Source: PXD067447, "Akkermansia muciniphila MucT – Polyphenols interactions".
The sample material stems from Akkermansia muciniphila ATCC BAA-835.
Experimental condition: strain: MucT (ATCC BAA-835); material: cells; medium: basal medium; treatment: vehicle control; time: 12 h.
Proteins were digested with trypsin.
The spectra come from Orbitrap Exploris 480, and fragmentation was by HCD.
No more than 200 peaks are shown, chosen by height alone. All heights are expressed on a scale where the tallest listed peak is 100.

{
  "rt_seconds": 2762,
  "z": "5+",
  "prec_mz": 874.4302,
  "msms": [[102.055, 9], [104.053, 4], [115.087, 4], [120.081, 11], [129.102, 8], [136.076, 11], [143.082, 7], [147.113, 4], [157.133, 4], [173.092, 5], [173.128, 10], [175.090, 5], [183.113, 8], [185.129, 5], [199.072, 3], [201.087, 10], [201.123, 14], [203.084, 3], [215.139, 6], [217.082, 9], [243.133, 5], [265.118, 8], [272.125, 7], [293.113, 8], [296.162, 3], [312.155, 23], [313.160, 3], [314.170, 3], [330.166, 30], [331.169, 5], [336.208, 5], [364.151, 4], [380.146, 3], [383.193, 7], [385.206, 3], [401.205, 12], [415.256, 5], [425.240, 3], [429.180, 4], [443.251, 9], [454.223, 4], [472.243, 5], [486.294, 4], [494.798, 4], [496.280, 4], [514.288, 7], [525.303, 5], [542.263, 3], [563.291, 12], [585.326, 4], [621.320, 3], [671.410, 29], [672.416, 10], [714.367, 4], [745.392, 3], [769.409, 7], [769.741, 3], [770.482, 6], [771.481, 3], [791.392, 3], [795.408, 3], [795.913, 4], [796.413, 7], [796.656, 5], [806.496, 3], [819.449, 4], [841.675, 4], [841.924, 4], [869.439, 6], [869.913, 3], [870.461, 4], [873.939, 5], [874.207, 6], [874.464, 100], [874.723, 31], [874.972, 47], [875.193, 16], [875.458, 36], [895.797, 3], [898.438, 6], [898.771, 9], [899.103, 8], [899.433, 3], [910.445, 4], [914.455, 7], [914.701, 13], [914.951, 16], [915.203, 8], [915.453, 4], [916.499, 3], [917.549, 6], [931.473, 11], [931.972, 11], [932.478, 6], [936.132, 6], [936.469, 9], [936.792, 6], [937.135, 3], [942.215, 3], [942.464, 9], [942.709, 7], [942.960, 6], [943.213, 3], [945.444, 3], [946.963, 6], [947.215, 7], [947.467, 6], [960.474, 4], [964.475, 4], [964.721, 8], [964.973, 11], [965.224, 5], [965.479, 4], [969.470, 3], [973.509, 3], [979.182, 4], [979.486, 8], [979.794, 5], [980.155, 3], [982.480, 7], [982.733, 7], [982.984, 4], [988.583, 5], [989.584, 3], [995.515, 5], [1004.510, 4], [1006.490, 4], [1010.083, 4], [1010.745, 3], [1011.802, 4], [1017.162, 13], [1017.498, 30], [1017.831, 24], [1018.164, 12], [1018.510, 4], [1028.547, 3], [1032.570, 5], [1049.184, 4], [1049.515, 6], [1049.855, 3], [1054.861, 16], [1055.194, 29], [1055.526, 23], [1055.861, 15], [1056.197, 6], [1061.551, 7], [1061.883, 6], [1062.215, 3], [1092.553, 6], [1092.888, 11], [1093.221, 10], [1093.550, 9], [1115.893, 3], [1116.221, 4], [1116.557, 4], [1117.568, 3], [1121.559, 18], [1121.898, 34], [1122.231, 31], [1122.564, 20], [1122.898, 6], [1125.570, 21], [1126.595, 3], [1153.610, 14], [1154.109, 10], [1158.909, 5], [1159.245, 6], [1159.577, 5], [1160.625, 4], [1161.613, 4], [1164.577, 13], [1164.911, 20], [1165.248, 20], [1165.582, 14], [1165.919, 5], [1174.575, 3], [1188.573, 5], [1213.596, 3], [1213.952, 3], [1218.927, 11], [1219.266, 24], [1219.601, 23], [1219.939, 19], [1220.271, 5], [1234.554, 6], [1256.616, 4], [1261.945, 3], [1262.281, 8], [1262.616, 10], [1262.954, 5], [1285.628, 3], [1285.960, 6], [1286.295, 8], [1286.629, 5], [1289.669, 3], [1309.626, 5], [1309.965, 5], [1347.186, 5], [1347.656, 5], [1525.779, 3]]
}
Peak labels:
147.113: y1
671.410: y6
336.208: y6^2
770.482: y7
917.549: y8
988.583: y9
494.798: y9^2
1160.625: y11
1289.669: y12
931.473: y17^2
621.320: y17^3
995.515: y18^2
869.439: y23^3
898.438: y24^3
936.132: y25^3
1017.162: y27^3
1054.861: y28^3
1092.553: y29^3
1121.559: y30^3
1164.577: y31^3
1218.927: y32^3
1261.945: y33^3
1285.628: y34^3
201.123: b2
330.166: b3
443.251: b4
514.288: b5
585.326: b6
714.367: b7
129.102: y1-H2O
183.113: b2-H2O
312.155: b3-H2O
425.240: b4-H2O
496.280: b5-H2O
1188.573: b11-H2O
173.128: a2
415.256: a4
486.294: a5
115.087: internal AA-CO
143.082: internal AA
157.133: internal LA-CO
173.092: internal AE-CO
185.129: internal LA
199.072: internal SE-H2O
201.087: internal AE
215.139: internal EL-CO
217.082: internal SE
243.133: internal EL
265.118: internal EY-CO
272.125: internal AAE
293.113: internal EY
296.162: internal ELA-H2O
314.170: internal ELA
364.151: internal AEY
380.146: internal YES
385.206: internal ELAA
401.205: internal SELA
525.303: internal PKEVA
102.055: imm. E
120.081: imm. F
136.076: imm. Y
313.160: b3-H2O M+1
331.169: b3 M+1
672.416: y6 M+1
771.481: y7 M+1
898.771: y24^3 M+1
899.103: y24^3 M+2
899.433: y24^3 M+3
931.972: y17^2 M+1
932.478: y17^2 M+2
936.469: y25^3 M+1
989.584: y9 M+1
1017.498: y27^3 M+1
1017.831: y27^3 M+2
1018.164: y27^3 M+3
1055.194: y28^3 M+1
1055.526: y28^3 M+2
1055.861: y28^3 M+3
1092.888: y29^3 M+1
1093.221: y29^3 M+2
1093.550: y29^3 M+3
1121.898: y30^3 M+1
1122.231: y30^3 M+2
1122.564: y30^3 M+3
1164.911: y31^3 M+1
1165.248: y31^3 M+2
1165.582: y31^3 M+3
1219.266: y32^3 M+1
1219.601: y32^3 M+2
1219.939: y32^3 M+3
1262.281: y33^3 M+1
1262.616: y33^3 M+2
1262.954: y33^3 M+3
1285.960: y34^3 M+1
1286.295: y34^3 M+2
1286.629: y34^3 M+3
Candidate: LSELAAEYESLLNELSEEDKDKPFVNDEGDAFVPKEVAK
Assignment confidence: confident
Modified residues: none | Formula: C193H299N45O70 | Theoretical neutral mass: 4367.1220 Da | Precursor error: -1.7 ppm | Intensity explained: 56% | Cleavages seen: 23 of 38 | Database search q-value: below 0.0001 | From protein: site-specific DNA-methyltransferase (adenine-specific) (Amuc_1915, B2UNL2) | Position in protein: 674-712 | Observed mass: 4367.115 Da | Residues whose order the peaks leave open: L1-S2, N13-E14, E17-D21, P23-D27, G29-D30, P34-A38